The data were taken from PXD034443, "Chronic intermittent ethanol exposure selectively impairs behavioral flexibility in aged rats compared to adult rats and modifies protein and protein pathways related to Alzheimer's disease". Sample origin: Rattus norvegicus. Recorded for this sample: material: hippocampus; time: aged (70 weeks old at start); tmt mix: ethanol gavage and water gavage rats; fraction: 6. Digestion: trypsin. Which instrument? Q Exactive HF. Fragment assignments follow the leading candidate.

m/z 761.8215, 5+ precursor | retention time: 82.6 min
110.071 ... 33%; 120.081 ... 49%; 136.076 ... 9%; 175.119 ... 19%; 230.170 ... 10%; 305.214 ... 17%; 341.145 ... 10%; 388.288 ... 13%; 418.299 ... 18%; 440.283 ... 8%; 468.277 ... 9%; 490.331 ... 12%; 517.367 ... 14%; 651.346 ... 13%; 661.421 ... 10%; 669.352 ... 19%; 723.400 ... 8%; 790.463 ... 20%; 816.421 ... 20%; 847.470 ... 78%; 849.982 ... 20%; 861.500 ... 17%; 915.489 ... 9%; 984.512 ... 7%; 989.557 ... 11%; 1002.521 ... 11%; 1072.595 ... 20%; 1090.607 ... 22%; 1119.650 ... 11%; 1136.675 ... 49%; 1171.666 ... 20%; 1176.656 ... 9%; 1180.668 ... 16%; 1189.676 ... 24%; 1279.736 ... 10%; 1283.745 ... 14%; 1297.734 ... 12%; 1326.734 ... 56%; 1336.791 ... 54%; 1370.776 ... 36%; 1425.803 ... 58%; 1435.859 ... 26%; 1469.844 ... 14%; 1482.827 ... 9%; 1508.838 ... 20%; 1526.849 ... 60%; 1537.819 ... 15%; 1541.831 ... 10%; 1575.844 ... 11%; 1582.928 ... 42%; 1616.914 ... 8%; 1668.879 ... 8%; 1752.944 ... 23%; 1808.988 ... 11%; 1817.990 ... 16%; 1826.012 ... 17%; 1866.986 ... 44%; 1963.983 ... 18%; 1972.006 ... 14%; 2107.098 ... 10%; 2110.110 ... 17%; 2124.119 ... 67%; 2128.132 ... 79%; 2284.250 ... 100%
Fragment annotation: 110.071 (H immonium), 120.081 (F immonium), 175.119 (y1), 305.214 (cleaved tag), 341.145 (PEN internal), 418.299 (b1), 490.331 (GK(tmtpro) internal), 517.367 (b2), 651.346 (y5), 661.421 (b4), 790.463 (b5), 847.470 (y7), 861.500 (b6), 989.557 (b7), 1072.595 (b8-H2O), 1090.607 (b8), 1171.666 (b9-H2O), 1189.676 (b9), 1326.734 (b10), 1336.791 (y9), 1425.803 (b11), 1435.859 (y10), 1508.838 (b12-H2O), 1526.849 (b12), 1582.928 (y11), 1752.944 (b14), 1808.988 (y13-NH3), 1826.012 (y13), 1866.986 (b15)
What it could be:
#1 (tmtpro)-IVSGEAQTVHVTPENLQDFVGK(tmtpro)PVFTVER, 99%
Modifications: a TMTpro tag on the N-terminus and a TMTpro tag on K22
Calculated mass: 3804.0707 Da
Intensity explained: 54%
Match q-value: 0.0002
Protein match: Lon protease homolog, mitochondrial (Lonp1, Q924S5)
Location: 717-745
Neutral mass: 3804.071 Da